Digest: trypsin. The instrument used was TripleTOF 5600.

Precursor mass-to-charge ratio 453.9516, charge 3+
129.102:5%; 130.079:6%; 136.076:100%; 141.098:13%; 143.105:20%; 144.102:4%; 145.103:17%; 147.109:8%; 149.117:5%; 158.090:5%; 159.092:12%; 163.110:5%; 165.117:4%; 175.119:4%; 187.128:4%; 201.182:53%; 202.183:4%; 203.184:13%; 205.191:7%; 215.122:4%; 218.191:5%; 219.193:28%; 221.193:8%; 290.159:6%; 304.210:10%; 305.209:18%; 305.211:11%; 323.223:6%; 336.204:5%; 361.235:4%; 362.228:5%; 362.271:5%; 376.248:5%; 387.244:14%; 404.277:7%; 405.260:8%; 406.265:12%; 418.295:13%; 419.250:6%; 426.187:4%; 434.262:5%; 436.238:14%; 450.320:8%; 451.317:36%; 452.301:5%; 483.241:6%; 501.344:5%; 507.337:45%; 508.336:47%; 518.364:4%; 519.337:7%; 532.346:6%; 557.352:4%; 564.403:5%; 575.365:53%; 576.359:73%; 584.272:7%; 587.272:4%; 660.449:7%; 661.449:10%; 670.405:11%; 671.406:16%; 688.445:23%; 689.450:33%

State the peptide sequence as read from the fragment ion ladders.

The neutral mass is 1358.833 Da for the 3+ precursor at m/z 453.9516.

For the y series, read from the C-terminus and start from water plus a proton (19.018):
y1 451.317: +432.299 = K(+304.21)
y2 508.336: +57.019 = G
y3 671.406: +163.070 = Y
From: last y ion; to: whole peptide (MH+); difference: 688.43 = residues not identified by this step

In the b series, reading runs from the N-terminus and begins at a proton (1.007):
b1 406.265: +405.258 = T with the terminal +304.21
b2 519.337: +113.072 = L/I
b3 576.359: +57.022 = G
b4 689.450: +113.091 = L/I
From the final b ion to the full peptide (MH+, water subtracted): 652.38 = residues not identified by this step

So the match is [iTRAQ8plex]-TLGLYGK[iTRAQ8plex], and its mass works out to 1358.838 Da. Telling L from I takes more than these masses.

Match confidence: highly likely, 95%
Fragment assignments: immonium Y = 136.076, whole tag = 305.211, y3 2+ = 336.204, b1 = 406.265, y1 = 451.317, b2-H2O = 501.344, y2 = 508.336, b2 = 519.337, b3 = 576.359, a4 = 661.449, y3 = 671.406, b4 = 689.450